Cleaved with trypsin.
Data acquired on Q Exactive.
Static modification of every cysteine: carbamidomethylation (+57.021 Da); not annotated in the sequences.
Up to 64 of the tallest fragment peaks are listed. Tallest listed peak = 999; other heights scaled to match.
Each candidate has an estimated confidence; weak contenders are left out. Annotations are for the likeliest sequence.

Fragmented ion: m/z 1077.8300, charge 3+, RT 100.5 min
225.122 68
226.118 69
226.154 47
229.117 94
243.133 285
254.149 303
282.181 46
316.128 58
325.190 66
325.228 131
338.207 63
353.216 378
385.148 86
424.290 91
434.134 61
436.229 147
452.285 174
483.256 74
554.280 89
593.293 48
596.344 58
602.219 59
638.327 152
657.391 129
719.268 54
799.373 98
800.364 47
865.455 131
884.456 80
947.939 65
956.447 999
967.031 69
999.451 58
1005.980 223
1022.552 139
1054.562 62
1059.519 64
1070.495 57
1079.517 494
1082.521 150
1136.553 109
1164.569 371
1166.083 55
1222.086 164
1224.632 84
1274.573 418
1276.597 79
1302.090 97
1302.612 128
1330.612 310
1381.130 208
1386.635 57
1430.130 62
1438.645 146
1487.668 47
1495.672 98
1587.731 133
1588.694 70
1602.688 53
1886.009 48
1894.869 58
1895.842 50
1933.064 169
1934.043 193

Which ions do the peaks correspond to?
y4: 436.229
y7 +FSE: 799.373
y9 +AE: 999.451
y10 +A: 1070.495
y12 +GF: 1274.573
y18++: 956.447
y19++ +V: 1005.980
y20++ +F: 1079.517
y22++ +GI: 1164.569
y23++ +D: 1222.086
y24++ +C: 1302.090
y25++ +G: 1330.612
y26++ +T: 1381.130
y27++ +D: 1438.645
b2 +EL: 243.133
y18-NH3: 1894.869
y18-NH3++: 947.939
y27-NH3++: 1430.130
b2-H2O: 225.122
b3-H2O: 338.207
b5-H2O: 554.280
b12-H2O: 1302.612
int. LD: 229.117
int. DTGC: 434.134
int. PARPTD: 638.327

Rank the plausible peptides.
ELLDTGCDGIFVPARPTDGFAAEFSEGGFR
Probability: 90%
Competing matches: none close